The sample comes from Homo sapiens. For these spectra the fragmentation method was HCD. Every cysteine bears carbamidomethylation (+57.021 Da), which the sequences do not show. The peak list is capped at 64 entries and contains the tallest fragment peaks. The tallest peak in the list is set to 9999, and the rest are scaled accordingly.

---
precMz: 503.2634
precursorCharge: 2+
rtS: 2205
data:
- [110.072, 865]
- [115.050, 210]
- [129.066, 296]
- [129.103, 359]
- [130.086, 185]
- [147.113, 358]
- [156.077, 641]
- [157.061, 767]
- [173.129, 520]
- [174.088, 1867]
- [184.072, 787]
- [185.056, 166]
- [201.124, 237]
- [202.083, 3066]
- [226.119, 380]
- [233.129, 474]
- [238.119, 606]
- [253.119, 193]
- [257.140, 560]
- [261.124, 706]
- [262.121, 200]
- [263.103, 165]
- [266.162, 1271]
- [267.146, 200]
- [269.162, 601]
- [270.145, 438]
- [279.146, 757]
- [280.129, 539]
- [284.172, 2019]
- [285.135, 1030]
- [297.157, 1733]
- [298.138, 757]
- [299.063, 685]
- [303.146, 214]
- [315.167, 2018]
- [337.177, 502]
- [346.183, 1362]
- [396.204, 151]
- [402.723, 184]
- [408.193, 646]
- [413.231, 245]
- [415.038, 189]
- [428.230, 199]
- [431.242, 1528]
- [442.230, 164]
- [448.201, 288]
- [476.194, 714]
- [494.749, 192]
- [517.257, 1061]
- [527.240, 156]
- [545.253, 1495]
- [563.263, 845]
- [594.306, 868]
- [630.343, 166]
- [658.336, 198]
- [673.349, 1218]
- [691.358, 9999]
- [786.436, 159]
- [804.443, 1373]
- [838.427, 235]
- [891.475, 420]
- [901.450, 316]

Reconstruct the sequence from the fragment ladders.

Neutral precursor mass: 1004.512 Da, from m/z 503.2634 at charge 2+.

y ions: C-terminus first, starting mass water plus a proton (19.018):
y1 147.113: +128.095 = K
y2 284.172: +137.059 = H
y3 431.242: +147.070 = F
y4 594.306: +163.064 = Y
y5 691.358: +97.052 = P
y6 804.443: +113.085 = L/I
y7 891.475: +87.032 = S
Remainder from the last y ion to MH+: 114.04 = N

b-ion ladder, read starting at the N-terminus, from a single proton (1.007):
b2 202.083: +201.076 = a gap consistent with N + S
b3 315.167: +113.084 = L/I

Match: NSLPYFHK, calculated mass 1004.508 Da. Telling L from I takes more than these masses.

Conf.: very high
Fragment ions: 110.07 H immonium; 129.10 y1-H2O; 130.09 y1-NH3; 147.11 y1; 173.13 internal SL-CO; 174.09 a2; 184.07 b2-H2O; 185.06 b2-NH3; 201.12 internal SL; 202.08 b2; 233.13 internal PY-CO; 257.14 internal FH-CO; 261.12 internal PY; 266.16 y2-H2O; 267.15 y2-NH3; 284.17 y2; 285.14 internal FH; 297.16 b3-H2O; 298.14 b3-NH3; 315.17 b3; 346.18 y5²⁺; 402.72 y6²⁺; 408.19 internal PYF; 413.23 y3-H2O; 431.24 y3; 448.20 internal YFH; 494.75 precursor-NH3²⁺; 545.25 internal PYFH; 594.31 y4; 691.36 y5; 804.44 y6; 891.48 y7